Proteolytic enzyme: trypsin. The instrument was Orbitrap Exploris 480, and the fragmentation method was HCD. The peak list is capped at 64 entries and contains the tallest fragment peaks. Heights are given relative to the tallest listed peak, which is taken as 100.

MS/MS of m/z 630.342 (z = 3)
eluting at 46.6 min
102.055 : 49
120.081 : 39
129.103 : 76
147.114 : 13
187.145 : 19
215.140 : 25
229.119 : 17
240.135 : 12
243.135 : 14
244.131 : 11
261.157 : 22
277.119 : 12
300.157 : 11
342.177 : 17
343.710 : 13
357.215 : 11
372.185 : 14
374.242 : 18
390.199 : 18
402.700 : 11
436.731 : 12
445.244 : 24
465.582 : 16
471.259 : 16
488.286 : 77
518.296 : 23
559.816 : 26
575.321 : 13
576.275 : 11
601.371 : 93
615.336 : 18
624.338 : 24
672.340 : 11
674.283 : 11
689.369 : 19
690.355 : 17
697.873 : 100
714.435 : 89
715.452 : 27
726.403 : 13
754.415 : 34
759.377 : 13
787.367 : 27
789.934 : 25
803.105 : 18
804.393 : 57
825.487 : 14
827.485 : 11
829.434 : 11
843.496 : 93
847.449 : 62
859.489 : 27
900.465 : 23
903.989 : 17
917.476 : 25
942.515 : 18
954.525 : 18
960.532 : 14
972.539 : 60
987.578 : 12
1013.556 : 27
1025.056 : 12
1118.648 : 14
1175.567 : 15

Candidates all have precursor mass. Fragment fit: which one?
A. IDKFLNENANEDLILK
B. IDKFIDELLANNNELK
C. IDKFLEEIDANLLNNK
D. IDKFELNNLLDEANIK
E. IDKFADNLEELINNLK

E: IDKFADNLEELINNLK.

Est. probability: 98%
Annotated peaks:
147.114 → y1
374.242 → y3
488.286 → y4
601.371 → y5
843.496 → y7
972.539 → y8
229.119 → b2
357.215 → b3
575.321 → b5
690.355 → b6
804.393 → b7
402.700 → b7^2
917.476 → b8
1175.567 → b10
129.103 → y1-H2O
471.259 → y4-NH3
825.487 → y7-H2O
954.525 → y8-H2O
244.131 → b4-NH3^2
672.340 → b6-H2O
787.367 → b7-NH3
624.338 → precursor-H2O^3
342.177 → internal INN
102.055 → Imm-E
120.081 → Imm-F
Looks chimeric with: LTEKELIDALFEMKDILKENK/4 at m/z 630.85, with b2 215.140, y2 261.157, y3 390.199, y4 518.296, y7 859.489, b8 942.515, b9 1013.556